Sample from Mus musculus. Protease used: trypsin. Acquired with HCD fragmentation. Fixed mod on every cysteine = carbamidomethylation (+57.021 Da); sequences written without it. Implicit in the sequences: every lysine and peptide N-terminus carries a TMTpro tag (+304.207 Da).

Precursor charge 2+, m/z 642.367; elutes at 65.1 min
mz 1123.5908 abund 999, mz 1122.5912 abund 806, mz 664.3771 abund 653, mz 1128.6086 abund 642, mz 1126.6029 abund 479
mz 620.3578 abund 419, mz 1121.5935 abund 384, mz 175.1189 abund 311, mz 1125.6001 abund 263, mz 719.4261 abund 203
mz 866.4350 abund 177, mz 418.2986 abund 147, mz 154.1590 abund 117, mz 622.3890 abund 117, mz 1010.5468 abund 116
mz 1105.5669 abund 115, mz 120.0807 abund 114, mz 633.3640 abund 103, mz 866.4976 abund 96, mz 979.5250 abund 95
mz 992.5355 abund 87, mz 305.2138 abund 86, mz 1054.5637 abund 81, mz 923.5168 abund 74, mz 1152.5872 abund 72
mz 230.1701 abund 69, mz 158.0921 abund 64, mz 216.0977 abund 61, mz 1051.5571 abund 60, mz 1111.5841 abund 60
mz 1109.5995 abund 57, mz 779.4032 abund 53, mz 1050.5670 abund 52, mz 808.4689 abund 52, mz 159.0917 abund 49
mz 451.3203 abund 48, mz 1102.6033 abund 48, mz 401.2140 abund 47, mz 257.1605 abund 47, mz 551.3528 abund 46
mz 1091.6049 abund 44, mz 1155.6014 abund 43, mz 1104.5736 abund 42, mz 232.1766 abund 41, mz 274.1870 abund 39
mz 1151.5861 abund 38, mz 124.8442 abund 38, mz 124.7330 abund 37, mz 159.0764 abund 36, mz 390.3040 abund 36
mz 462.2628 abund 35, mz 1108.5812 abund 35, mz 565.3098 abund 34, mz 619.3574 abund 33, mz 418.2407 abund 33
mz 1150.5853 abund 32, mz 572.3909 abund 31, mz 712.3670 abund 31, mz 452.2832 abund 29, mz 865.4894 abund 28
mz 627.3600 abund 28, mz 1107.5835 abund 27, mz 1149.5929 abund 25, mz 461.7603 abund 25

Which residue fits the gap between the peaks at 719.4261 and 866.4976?
The gap amounts to 147.0715; the matching residue is phenylalanine (F) at residue mass 147.0684.

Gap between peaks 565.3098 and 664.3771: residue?
The two peaks differ by 99.0673; this matches valine (V), residue mass 99.0684.

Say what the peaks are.
- y_1 +R, 175.12
- y_2 +V, 274.19
- y_4 +GS, 418.24
- y_5 +F, 565.31
- y_6 +V, 664.38
- y_7 +D, 779.40
- y_8 +S, 866.44
- b_1 +L, 418.30
- b_3 +SD, 620.36
- b_4 +V, 719.43
- b_5 +F, 866.50
- b_6 +G, 923.52
- b_7 +S, 1010.55
- y_1-NH3, 158.09
- y_2-NH3, 257.16
- y_4-NH3, 401.21
- b_7-H2O, 992.54
- b_8-H2O, 1091.60
- a_1, 390.30
- precursor-H2O(2+), 633.36
- imm F, 120.08
- intact tag, 305.21

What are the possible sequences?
{"LSDVFGSVR": "99%"}

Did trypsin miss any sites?
No site was missed.

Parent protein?
General transcription factor 3C polypeptide 4 (Gtf3c4, Q8BMQ2), residues 464 to 472.